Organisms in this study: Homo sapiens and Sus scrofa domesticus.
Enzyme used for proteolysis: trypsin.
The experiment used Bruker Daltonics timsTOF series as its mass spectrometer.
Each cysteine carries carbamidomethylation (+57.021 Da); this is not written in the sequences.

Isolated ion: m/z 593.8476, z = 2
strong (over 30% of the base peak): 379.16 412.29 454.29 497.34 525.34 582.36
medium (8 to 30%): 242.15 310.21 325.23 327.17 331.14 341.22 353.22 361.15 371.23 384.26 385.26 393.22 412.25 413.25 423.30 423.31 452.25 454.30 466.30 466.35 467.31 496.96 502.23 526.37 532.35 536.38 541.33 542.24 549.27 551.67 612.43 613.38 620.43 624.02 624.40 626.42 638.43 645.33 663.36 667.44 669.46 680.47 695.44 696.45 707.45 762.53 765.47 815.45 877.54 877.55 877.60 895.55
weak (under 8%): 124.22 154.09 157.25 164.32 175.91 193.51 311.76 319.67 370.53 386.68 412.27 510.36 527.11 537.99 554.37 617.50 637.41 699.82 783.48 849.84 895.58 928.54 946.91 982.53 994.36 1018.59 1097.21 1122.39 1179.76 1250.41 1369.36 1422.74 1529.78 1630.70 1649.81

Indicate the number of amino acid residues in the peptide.
It contains 12 residues.

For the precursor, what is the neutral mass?
The calculation (m/z − 1.00728) × 2 returns 1185.681 Da.

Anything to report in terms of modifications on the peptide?
No, none to report.

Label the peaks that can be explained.
379.16 -> y3 | 549.27 -> y5 | 242.15 -> b3 | 412.25 -> b5 | 525.34 -> b6 | 638.43 -> b7 | 695.44 -> b8 | 895.55 -> b10 | 361.15 -> y3-H2O | 877.55 -> b10-H2O | 497.34 -> a6 | 371.23 -> LGIS internal

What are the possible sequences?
{"AGLLGILGISIC": "confident, 99%"}

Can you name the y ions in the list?
y3 and y5.

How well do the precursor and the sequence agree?
The calculated m/z is 593.8468, so the error is +1.3 ppm.